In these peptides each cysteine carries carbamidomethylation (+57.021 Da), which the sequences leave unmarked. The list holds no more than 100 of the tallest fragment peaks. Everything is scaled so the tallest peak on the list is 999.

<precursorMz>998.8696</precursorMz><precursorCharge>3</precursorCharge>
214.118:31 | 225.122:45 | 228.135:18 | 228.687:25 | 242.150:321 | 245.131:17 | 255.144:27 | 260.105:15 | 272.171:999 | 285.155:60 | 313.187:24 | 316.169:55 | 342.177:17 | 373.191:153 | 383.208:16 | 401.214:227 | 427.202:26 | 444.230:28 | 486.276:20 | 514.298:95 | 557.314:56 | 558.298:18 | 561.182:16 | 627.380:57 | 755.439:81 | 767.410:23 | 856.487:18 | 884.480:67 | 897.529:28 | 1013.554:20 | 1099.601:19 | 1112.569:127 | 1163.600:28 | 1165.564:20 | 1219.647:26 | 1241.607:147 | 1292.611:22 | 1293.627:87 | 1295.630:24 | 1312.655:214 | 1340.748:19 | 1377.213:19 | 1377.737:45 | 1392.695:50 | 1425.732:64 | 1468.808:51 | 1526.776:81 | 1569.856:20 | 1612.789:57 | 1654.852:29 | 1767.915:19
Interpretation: LQMLALNLSDKLQTLAENNEQILEPR, confident, 99%
Mods: none
Error: +0.5 ppm
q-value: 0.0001
From protein: Eukaryotic translation initiation factor 3 subunit C (eif-3.C, O02328)
Taxon: Caenorhabditis elegans
Measured neutral mass: 2993.587 Da
Order not fixed by the main ion series: L1-Q2, L6-L8, S9-D10, P25-R26
Ions assigned: {"b2-NH3": 225.122, "internal-LN": 228.135, "b2": 242.150, "internal-ML": 245.131, "y2-NH3": 255.144, "internal-QM": 260.105, "y2": 272.171, "internal-MLA": 316.169, "b3": 373.191, "y3-H2O": 383.208, "y3": 401.214, "internal-QMLA": 444.230, "b4": 486.276, "y4": 514.298, "b5": 557.314, "y5": 627.380, "y6": 755.439, "b7-NH3": 767.410, "y7": 884.480, "b8": 897.529, "b10": 1099.601, "y9": 1112.569, "y21++": 1219.647, "y10": 1241.607, "y11-NH3": 1295.630, "y11": 1312.655, "b12": 1340.748, "y24++": 1377.213, "y12": 1425.732, "b13": 1468.808, "y13": 1526.776, "b14": 1569.856, "y14": 1654.852, "y15": 1767.915}

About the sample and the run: Organism(s): Caenorhabditis elegans. The sample: material: whole animals, neuronal proteins labelled by TurboID; genotype: pkc-1(nj3) loss of function; pan-neuronal TurboID; time: young adult; extract: streptavidin-enriched proteins, total peptides. Digested with trypsin. Acquired on Q Exactive HF with HCD.